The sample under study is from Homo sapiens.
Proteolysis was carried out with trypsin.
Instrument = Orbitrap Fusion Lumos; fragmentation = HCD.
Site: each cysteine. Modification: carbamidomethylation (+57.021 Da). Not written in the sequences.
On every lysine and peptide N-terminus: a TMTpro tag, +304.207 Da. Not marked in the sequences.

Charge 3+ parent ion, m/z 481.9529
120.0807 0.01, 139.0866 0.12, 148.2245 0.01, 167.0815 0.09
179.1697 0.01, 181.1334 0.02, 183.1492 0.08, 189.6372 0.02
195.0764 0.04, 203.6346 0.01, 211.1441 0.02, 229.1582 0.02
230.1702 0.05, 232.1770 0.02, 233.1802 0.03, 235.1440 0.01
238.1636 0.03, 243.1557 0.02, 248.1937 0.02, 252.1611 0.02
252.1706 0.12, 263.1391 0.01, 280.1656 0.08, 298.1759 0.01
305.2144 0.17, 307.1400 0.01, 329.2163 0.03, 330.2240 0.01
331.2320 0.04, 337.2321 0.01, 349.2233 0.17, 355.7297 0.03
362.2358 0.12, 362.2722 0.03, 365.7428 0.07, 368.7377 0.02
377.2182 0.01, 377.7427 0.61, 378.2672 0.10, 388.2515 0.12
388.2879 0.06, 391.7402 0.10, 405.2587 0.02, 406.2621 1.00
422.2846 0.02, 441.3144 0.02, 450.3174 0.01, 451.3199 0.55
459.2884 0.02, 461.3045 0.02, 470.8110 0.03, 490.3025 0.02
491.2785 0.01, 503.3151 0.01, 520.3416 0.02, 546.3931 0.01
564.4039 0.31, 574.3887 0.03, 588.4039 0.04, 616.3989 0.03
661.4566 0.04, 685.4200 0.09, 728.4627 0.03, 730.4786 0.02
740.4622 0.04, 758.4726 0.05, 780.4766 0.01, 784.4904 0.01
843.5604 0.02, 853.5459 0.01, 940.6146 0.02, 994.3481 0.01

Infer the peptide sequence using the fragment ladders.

The precursor is at m/z 481.9529, its charge is 3+, and its neutral mass is 1442.837 Da.

Reading the y ions from the C-terminus, with water plus a proton (19.018) as the start:
y1 451.3199: +432.3021 = K(+304.21)
y2 564.4039: +113.0840 = L/I
y3 661.4566: +97.0527 = P
What is left from the last y ion to MH+: 782.39 = residues left unassigned

b ladder, starting at 1.007 for a proton, read from the N-terminus:
b1 406.2621: +405.2548 = T with the terminal +304.21
b2 503.3151: +97.0530 = P
b3 616.3989: +113.0838 = L/I

Across the two ladders, b 616.3989 to the complement of y 661.4566: 167.00 = S(+79.97)

The match is TPIS[+79.9663]PLK (calculated mass 1442.840 Da). The masses do not tell L from I, so that choice is not read from the ladders.

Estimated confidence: probable, 95%
Other candidates: TPLS[+79.9663]PLK [unlikely, 5%]
Assigned peaks (best match): int. PI-CO = 183.1492, int. PI = 211.1441, intact tag = 305.2144, y3++ = 331.2320, y4-H3PO4++ = 365.7428, a1 = 378.2672, b1 = 406.2621, y5-H3PO4++ = 422.2846, y1 = 451.3199, y6-H3PO4++ = 470.8110, b2 = 503.3151, y2-H2O = 546.3931, y2 = 564.4039, a3 = 588.4039, b3 = 616.3989, y3 = 661.4566, b4-H3PO4 = 685.4200, y4-H3PO4 = 730.4786, y5-H3PO4 = 843.5604, y6-H3PO4 = 940.6146